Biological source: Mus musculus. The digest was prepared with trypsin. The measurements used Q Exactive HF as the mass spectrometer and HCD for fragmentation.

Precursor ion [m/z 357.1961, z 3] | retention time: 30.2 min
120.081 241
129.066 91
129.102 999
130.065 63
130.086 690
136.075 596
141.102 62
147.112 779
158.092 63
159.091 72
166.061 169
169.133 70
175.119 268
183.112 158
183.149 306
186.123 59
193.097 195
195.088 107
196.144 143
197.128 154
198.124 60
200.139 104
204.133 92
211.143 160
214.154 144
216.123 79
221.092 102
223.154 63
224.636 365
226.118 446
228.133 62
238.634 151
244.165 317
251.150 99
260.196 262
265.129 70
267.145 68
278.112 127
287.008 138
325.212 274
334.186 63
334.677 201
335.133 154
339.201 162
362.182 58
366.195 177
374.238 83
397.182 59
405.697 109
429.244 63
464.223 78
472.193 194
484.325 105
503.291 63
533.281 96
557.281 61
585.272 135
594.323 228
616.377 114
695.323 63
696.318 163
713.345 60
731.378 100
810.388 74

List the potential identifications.
#1 PQIHGYNIK | 99%

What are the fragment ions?
129.10 y1-H2O
147.11 y1
130.09 y1-NH3
136.08 Y immonium
226.12 b2
260.20 y2
594.32 y5
472.19 internal HGYN
366.20 y6^2
339.20 b3
335.13 internal GYN
238.63 b4^2
405.70 b7^2
731.38 y6
533.28 b5
374.24 y3
810.39 b7
267.15 b5^2
198.12 a2
397.18 b7-NH3^2